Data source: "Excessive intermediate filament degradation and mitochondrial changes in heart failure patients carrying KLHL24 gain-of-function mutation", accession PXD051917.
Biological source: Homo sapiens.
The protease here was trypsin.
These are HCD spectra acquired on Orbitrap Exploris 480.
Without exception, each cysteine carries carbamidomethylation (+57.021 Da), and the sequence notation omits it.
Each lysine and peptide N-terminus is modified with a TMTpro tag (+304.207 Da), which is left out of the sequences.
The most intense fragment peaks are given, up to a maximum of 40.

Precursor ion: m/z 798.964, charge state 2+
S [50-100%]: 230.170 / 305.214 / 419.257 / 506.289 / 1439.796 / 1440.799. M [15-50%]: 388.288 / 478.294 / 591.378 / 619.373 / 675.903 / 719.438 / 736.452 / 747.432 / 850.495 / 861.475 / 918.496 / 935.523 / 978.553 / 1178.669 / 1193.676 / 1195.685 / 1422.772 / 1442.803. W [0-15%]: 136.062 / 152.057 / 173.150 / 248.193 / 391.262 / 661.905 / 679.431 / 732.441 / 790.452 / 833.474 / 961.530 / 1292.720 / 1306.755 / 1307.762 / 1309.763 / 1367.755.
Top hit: NSLQNGKLD
Conf.: 0.99
Formula: C56[13C]14H119N15[15N]4O22
Share of listed intensity explained: 54%
Protein: TLC domain-containing protein 4 (TLCD4, Q96MV1)
Location: 255-263
Observed mass: 1595.913 Da
Order not fixed by the main ion series: none
Fragment ions:
b1: 419.257
b2: 506.289
cleaved tag: 305.214
b3: 619.373
b4: 747.432
y4: 736.452
b5: 861.475
y5: 850.495
b7^2: 675.903
a3: 591.378
b6: 918.496
y8: 1178.669
y6: 978.553
a4: 719.438
a2: 478.294
b8^2: 732.441
y3: 679.431
y6-17: 961.530
precursor-17^2: 790.452
a1: 391.262
y5-17: 833.474